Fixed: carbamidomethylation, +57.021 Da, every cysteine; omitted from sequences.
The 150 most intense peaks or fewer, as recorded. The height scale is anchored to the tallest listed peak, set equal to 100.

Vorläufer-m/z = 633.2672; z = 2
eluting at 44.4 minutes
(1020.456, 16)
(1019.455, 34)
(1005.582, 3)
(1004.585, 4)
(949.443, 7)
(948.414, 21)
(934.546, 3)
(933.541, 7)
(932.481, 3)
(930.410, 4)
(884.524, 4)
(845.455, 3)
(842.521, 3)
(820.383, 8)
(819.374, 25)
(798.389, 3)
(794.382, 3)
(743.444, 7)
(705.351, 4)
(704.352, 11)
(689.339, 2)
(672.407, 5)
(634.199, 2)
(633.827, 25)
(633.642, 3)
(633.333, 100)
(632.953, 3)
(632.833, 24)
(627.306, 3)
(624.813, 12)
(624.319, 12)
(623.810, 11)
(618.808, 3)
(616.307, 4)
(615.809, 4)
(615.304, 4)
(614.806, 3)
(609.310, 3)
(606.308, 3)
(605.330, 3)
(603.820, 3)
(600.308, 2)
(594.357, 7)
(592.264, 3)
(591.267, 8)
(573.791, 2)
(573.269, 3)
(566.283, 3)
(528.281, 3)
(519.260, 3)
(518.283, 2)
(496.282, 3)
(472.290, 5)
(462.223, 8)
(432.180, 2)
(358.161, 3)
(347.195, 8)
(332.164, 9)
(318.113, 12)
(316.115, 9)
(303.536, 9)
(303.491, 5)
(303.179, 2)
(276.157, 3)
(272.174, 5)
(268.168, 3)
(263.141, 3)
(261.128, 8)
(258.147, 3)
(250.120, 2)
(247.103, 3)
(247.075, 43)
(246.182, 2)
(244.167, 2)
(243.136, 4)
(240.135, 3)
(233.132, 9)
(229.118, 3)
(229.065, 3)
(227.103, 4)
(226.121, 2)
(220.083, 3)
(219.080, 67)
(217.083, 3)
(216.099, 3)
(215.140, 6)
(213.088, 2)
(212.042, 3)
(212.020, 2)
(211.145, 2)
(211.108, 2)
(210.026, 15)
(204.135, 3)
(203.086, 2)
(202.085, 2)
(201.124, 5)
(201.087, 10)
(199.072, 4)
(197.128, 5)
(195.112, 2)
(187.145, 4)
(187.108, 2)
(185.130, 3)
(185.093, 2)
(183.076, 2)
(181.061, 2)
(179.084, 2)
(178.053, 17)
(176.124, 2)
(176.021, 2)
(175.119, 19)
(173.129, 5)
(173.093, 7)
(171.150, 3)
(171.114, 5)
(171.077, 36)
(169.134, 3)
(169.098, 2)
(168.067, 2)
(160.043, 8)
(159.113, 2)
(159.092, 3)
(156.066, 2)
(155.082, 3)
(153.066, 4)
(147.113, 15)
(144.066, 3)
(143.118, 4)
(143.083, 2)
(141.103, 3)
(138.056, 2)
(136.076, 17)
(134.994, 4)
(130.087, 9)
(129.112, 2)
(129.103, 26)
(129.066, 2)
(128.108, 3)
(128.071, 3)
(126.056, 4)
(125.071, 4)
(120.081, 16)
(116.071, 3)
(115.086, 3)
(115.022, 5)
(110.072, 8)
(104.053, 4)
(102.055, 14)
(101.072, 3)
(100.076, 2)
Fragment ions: 147.11 y_1 +K, 276.16 y_2 +E, 347.20 y_3 +A, 462.22 y_4 +D, 591.27 y_5 +E, 704.35 y_6 +L, 819.37 y_7 +D, 948.41 y_8 +E, 1019.46 y_9 +A, 247.08 b_2 +DM, 318.11 b_3 +A, 129.10 y_1-H2O, 130.09 y_1-NH3, 258.15 y_2-H2O, 930.41 y_8-H2O, 229.07 b_2-H2O, 219.08 a_2, 316.12 internal AED, 358.16 internal EDL, 102.06 imm E, 104.05 imm M, 220.08 a_2 M+1, 705.35 y_6 M+1, 820.38 y_7 M+1, 1020.46 y_9 M+1
Ranking:
1) DMAEDLEDAEK | 99%
Modified residues: none; Precursor mass error: +5.5 ppm; Explained intensity: 34%; Backbone bonds with an ion: 9 of 10; Neutral mass: 1264.520 Da

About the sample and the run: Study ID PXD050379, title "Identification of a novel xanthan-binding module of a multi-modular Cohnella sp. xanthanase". Organism of origin: Cohnella sp. Conditions of this sample: strain: 56 VKM B-36720; genome: JAZDQE000000000; material: culture supernatant (secretome); extract: in-gel tryptic digest. Enzymatic digestion was performed using trypsin. These are HCD spectra acquired on Q Exactive HF.